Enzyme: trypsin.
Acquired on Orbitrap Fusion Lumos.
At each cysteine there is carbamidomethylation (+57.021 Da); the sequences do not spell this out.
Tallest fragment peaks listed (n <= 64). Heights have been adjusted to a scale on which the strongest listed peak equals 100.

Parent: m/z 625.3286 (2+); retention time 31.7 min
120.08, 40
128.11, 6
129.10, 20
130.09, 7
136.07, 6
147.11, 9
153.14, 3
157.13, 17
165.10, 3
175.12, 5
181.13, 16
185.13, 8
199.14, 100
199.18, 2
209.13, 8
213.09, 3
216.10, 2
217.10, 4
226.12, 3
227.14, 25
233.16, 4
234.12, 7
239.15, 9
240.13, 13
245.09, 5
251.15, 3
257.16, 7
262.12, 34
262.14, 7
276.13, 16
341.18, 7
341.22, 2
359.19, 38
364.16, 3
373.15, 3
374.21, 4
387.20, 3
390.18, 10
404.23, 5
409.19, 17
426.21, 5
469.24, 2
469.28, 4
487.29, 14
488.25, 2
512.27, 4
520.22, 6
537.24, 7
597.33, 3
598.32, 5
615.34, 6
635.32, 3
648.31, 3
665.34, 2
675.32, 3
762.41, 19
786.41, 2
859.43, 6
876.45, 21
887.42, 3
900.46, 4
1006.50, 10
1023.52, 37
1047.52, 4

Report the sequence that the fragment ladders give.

Since the precursor at m/z 625.3286 has charge 2+, its neutral mass is 1248.643 Da.

Beginning at water plus a proton (19.018), read the y ions from the C-terminus:
y1 147.11: +128.09 = K
y2 262.14: +115.03 = D
y3 359.19: +97.05 = P
y4 487.29: +128.10 = K
y5 615.34: +128.05 = Q
y6 762.41: +147.07 = F
y7 876.45: +114.04 = N
y8 1023.52: +147.07 = F
From the last y ion to the whole peptide (MH+): 226.13 = residues left unassigned

b series (read from the N-terminus; start 1.007, a proton):
b ion 227.14: +226.13 = residues left unassigned
b ion 374.21: +147.07 = F
b ion 488.25: +114.04 = N
b ion 635.32: +147.07 = F

So far the sequence reads [gap 226.13]FNFQKPDK, with masses in place of the unread parts.

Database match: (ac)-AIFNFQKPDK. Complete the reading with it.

- (ac)-AI: calculated 226.132, observed 226.13
Total: 1248.650 Da calculated, 1248.643 Da from the precursor.

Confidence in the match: almost certain, 99%
Assignments: [(120.08, "Imm-F"), (129.10, "y1-H2O"), (130.09, "y1-NH3"), (147.11, "y1"), (199.14, "a2"), (209.13, "b2-H2O"), (213.09, "PD internal"), (227.14, "b2"), (234.12, "FN-CO internal"), (257.16, "QK internal"), (262.12, "FN internal"), (262.14, "y2"), (276.13, "FQ internal"), (341.18, "y3-H2O"), (359.19, "y3"), (374.21, "b3"), (390.18, "NFQ internal"), (404.23, "FQK internal"), (409.19, "FNF internal"), (469.24, "QKPD internal"), (469.28, "y4-H2O"), (487.29, "y4"), (488.25, "b4"), (512.27, "y8^2"), (537.24, "FNFQ internal"), (597.33, "y5-H2O"), (598.32, "y5-NH3"), (615.34, "y5"), (635.32, "b5"), (762.41, "y6"), (859.43, "y7-NH3"), (876.45, "y7"), (1006.50, "y8-NH3"), (1023.52, "y8")]